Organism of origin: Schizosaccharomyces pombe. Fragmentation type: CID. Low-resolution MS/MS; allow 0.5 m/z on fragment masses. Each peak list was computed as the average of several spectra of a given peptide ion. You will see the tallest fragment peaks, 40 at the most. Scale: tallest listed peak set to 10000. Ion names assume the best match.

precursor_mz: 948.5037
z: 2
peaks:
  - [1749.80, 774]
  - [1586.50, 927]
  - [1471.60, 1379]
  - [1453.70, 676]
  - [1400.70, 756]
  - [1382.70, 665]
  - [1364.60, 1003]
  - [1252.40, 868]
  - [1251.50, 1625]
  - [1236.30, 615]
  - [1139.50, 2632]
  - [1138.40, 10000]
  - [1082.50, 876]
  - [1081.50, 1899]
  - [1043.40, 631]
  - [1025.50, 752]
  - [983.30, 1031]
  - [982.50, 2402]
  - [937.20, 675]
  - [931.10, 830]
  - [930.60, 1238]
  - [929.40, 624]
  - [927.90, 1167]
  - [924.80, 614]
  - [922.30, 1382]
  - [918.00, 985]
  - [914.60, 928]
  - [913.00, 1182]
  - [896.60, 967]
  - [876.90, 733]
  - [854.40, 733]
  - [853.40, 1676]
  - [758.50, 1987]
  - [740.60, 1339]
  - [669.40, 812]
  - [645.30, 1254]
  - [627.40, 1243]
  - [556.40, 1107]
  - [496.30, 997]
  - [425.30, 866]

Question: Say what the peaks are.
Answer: 425.30 -> y3 | 496.30 -> y4 | 627.40 -> b6-H2O | 645.30 -> b6 | 740.60 -> b7-H2O | 758.50 -> b7 | 853.40 -> y7 | 854.40 -> y7 isotope | 896.60 -> b9-H2O | 914.60 -> b9 | 982.50 -> y8 | 1025.50 -> b10-H2O | 1043.40 -> b10 | 1081.50 -> y9 | 1082.50 -> y9 isotope | 1138.40 -> y10 | 1139.50 -> y10 isotope | 1251.50 -> y11 | 1252.40 -> y11 isotope | 1364.60 -> y12 | 1382.70 -> b13-H2O | 1400.70 -> b13 | 1453.70 -> b14-H2O | 1471.60 -> b14 | 1749.80 -> b16

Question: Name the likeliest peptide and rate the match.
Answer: IASLFLIGVEDELADYK
Estimated confidence: confident

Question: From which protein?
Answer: Pre-mRNA-splicing factor cwf5 (cwf5, O59800), residues 211 to 227.

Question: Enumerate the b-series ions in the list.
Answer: b6, b7, b9, b10, b13, b14 and b16.

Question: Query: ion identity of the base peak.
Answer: The ion y10 gives the peak at m/z 1138.40; it corresponds to the last 10 residues (GVEDELADYK), charge 1+.

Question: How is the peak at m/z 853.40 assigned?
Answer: At m/z 853.40 the ion is y7, which denotes the last 7 residues (DELADYK), charge 1+.